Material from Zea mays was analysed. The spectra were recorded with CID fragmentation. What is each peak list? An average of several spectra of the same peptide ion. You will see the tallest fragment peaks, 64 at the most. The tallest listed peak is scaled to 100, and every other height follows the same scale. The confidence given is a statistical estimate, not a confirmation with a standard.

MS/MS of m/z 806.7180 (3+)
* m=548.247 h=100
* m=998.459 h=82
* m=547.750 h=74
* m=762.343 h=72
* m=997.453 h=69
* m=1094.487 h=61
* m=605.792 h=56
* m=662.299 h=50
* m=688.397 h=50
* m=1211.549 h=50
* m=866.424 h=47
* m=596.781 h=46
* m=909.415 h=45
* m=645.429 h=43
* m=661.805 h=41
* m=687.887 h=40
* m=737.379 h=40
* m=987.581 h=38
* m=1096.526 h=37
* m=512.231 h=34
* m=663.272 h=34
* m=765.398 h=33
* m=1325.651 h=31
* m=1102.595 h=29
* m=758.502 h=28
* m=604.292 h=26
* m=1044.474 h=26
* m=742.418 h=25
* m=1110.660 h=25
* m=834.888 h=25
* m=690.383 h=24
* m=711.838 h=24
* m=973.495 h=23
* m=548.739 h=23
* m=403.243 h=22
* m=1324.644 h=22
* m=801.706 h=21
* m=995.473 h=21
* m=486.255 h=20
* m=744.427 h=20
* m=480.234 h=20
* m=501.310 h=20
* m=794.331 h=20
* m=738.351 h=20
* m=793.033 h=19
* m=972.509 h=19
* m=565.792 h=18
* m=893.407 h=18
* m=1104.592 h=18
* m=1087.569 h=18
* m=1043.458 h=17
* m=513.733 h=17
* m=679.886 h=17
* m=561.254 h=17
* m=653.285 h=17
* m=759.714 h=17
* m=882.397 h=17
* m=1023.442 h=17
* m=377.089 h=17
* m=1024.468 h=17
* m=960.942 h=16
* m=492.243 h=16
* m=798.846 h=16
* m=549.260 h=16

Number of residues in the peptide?
It contains 20 residues.

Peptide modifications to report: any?
No, nothing to report.

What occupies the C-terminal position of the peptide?
Lysine (K).

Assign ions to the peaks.
737.379 = y6+; 866.424 = y7+; 997.453 = y8+; 1096.526 = y9+; 1211.549 = y10+; 1324.644 = y11+; 548.247 = b4+; 663.272 = b5+; 762.343 = b6+; 909.415 = b7+; 1023.442 = b8+; 512.231 = b8++; 1094.487 = b9+; 547.750 = b9++; 604.292 = b10++; 661.805 = b11++; 653.285 = b11-NH3++; 995.473 = a8+; 549.260 = b4+ isotope; 662.299 = b11++ isotope; 998.459 = y8+ isotope; 1325.651 = y11+ isotope

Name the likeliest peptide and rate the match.
RNNYDVFNALDVMENESFLK
Confidence in the match: firm

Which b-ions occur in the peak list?
b4, b5, b6, b7, b8, b9, b10 and b11.